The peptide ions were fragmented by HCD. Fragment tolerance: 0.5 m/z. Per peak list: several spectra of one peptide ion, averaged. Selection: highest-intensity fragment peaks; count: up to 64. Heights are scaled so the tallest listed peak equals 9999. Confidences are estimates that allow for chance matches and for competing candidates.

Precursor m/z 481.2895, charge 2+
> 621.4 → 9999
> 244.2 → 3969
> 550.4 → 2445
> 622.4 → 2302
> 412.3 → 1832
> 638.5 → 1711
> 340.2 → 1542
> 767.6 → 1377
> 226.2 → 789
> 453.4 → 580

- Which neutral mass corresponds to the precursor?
  A neutral mass of 960.564 Da follows from (m/z − 1.00728) × 2.

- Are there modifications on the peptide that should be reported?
  None to report.

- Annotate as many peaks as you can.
  244.2 y2+ +PK, 412.3 y4+ +AP, 638.5 y6+ +LI, 767.6 y7+ +E, 550.4 b5+, 621.4 b6+ +A, 226.2 y2-H2O+, 622.4 b6+ iso1

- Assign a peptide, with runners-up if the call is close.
  PPELIAPPK (confident, 99%)

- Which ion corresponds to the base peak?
  The peak at m/z 621.4 belongs to b6+, i.e. the first 6 residues (PPELIA), charge 1+.

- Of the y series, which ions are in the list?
  y2, y4, y6 and y7.